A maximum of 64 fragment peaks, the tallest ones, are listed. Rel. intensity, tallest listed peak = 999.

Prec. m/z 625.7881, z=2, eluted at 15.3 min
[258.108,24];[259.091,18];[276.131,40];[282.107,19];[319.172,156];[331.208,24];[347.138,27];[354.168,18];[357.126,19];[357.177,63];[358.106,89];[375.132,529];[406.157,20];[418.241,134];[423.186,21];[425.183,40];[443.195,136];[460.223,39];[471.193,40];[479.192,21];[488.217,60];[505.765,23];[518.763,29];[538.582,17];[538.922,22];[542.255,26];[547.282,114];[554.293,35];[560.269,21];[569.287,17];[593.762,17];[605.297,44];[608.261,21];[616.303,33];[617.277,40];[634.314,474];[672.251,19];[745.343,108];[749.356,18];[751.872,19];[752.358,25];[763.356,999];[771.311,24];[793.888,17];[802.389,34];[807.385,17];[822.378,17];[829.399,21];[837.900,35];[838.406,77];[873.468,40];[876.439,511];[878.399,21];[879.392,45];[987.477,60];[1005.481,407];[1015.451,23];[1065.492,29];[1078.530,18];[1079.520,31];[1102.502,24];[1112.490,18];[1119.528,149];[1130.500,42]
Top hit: MNEIESEVSGR (high)
Modifications: none; Calculated mass: 1249.5609 Da; Share of listed intensity explained: 77%; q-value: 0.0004; Measured neutral mass: 1249.562 Da; Termini: one end was not made by the enzyme; Order not shown by the fragments: S9-R11
Peak annotations:
ion	m/z
y3 +SGR	319.172
y4 +V	418.241
y5 +E	547.282
y6 +S	634.314
y7 +E	763.356
y8 +I	876.439
y9 +E	1005.481
y10 +N	1119.528
y10++	560.269
b3 +MNE	375.132
b4 +I	488.217
y6-H2O	616.303
y7-H2O	745.343
y9-H2O	987.477
y10-NH3	1102.502
b3-H2O	357.126
b3-NH3	358.106
b4-NH3	471.193
a3	347.138
a4	460.223
prec-NH3++	617.277
internal NEI	357.177

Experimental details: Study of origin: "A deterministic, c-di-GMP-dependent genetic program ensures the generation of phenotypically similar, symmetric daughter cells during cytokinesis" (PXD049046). Sample organism: Myxococcus xanthus. Sample conditions: material: cells; treatment: biotin 100 µM and cephalexin 35 µg/ml; time: 4 h; medium: 1% CTT liquid medium; extract: streptavidin enrichment of biotinylated proteins, on-bead tryptic digest. Proteins were proteolysed with trypsin. The peptide ions were fragmented by HCD; the mass spectrometer was Orbitrap Exploris 480.